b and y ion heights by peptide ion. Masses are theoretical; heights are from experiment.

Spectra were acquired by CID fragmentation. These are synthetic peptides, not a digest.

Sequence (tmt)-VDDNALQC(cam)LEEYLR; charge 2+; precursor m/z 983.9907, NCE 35
mz[329.239]=0.08 [b1]
mz[444.266]=0.35 [b2]
mz[451.266]=0.13 [y3]
mz[559.292]=0.85 [b3]
mz[580.309]=0.22 [y4]
mz[673.335]=0.16 [b4]
mz[709.352]=0.07 [y5]
mz[744.373]=0.26 [b5]
mz[822.436]=0.09 [y6]
mz[857.457]=0.31 [b6]
mz[985.515]=0.08 [b7]
mz[1110.525]=0.19 [y8]
mz[1145.546]=0.10 [b8]
mz[1223.609]=0.19 [y9]
mz[1258.630]=0.10 [b9]
mz[1294.646]=0.14 [y10]
mz[1387.672]=0.23 [b10]
mz[1408.689]=1.00 [y11]
mz[1516.715]=0.19 [b11]
mz[1523.716]=0.43 [y12]
mz[1638.743]=0.29 [y13]
mz[1679.778]=0.08 [b12]
mz[1792.862]=0.14 [b13]

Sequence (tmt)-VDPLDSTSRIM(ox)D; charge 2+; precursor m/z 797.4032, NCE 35
mz[329.239]=0.08 [b1]
mz[444.266]=1.00 [b2]
mz[600.825]=0.12 [b9 2+]
mz[657.367]=0.04 [b10 2+]
mz[730.884]=0.28 [b11 2+]
mz[769.429]=0.84 [b5]
mz[825.377]=0.48 [y7]
mz[1150.541]=0.76 [y10]
mz[1265.568]=0.08 [y11]

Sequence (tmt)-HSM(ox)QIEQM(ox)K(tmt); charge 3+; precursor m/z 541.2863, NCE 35
mz[262.159]=0.05 [y2 2+]
mz[301.152]=0.02 [b3 2+]
mz[326.189]=0.15 [y3 2+]
mz[365.181]=0.43 [b4 2+]
mz[367.229]=0.06 [b1]
mz[376.276]=0.44 [y1]
mz[390.710]=0.09 [y4 2+]
mz[421.723]=0.43 [b5 2+]
mz[447.252]=0.14 [y5 2+]
mz[454.261]=0.10 [b2]
mz[486.245]=1.00 [b6 2+]
mz[511.281]=0.08 [y6 2+]
mz[523.311]=0.80 [y2]
mz[550.274]=0.27 [b7 2+]
mz[584.799]=0.01 [y7 2+]
mz[601.297]=0.13 [b3]
mz[623.792]=0.35 [b8 2+]
mz[628.315]=0.02 [y8 2+]
mz[651.370]=0.45 [y3]
mz[729.355]=0.10 [b4]
mz[780.412]=0.31 [y4]
mz[842.439]=0.20 [b5]
mz[893.496]=0.02 [y5]
mz[971.482]=0.10 [b6]

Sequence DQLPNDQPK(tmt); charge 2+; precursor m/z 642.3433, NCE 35
mz[244.093]=0.31 [b2]
mz[357.177]=0.30 [b3]
mz[358.711]=0.06 [y4 2+]
mz[376.276]=0.16 [y1]
mz[415.732]=0.03 [y5 2+]
mz[454.230]=0.04 [b4]
mz[464.258]=0.94 [y6 2+]
mz[473.328]=1.00 [y2]
mz[520.801]=0.58 [y7 2+]
mz[568.273]=0.10 [b5]
mz[584.830]=0.12 [y8 2+]
mz[601.387]=0.34 [y3]
mz[683.299]=0.11 [b6]
mz[716.414]=0.06 [y4]
mz[811.358]=0.43 [b7]
mz[908.411]=0.03 [b8]
mz[927.510]=0.81 [y6]
mz[1040.594]=0.05 [y7]

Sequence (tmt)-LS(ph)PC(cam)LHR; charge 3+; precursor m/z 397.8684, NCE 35
mz[156.593]=0.03 [y2 2+]
mz[175.119]=0.06 [y1]
mz[213.135]=0.04 [y3 2+]
mz[293.150]=0.01 [y4 2+]
mz[312.178]=0.17 [y2]
mz[341.676]=1.00 [y5 2+]
mz[425.262]=0.22 [y3]
mz[509.243]=0.08 [b6 2+]
mz[510.253]=0.14 [b2]
mz[585.293]=0.04 [y4]
mz[767.336]=0.03 [b4]
mz[880.420]=0.01 [b5]

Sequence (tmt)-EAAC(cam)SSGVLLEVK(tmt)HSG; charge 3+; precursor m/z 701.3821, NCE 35
mz[300.130]=0.08 [y3]
mz[329.198]=0.05 [y4 2+]
mz[359.213]=0.04 [b1]
mz[378.732]=0.05 [y5 2+]
mz[430.250]=0.06 [b2]
mz[443.253]=0.06 [y6 2+]
mz[499.795]=0.07 [y7 2+]
mz[501.287]=0.14 [b3]
mz[556.337]=0.11 [y8 2+]
mz[605.871]=0.07 [y9 2+]
mz[634.382]=0.08 [y10 2+]
mz[657.388]=0.57 [y4]
mz[661.318]=0.31 [b4]
mz[721.414]=0.02 [y12 2+]
mz[748.350]=0.07 [b5]
mz[756.457]=0.22 [y5]
mz[801.430]=0.06 [y13 2+]
mz[835.382]=0.07 [b6]
mz[836.948]=0.07 [y14 2+]
mz[872.467]=0.09 [y15 2+]
mz[885.499]=0.42 [y6]
mz[892.403]=0.34 [b7]
mz[902.008]=1.00 [b13 2+]
mz[970.537]=0.03 [b14 2+]
mz[991.472]=0.36 [b8]
mz[998.583]=0.19 [y7]
mz[1014.053]=0.01 [b15 2+]
mz[1104.556]=0.17 [b9]
mz[1111.667]=0.08 [y8]
mz[1217.640]=0.03 [b10]
mz[1346.682]=0.03 [b11]
mz[1445.751]=0.02 [b12]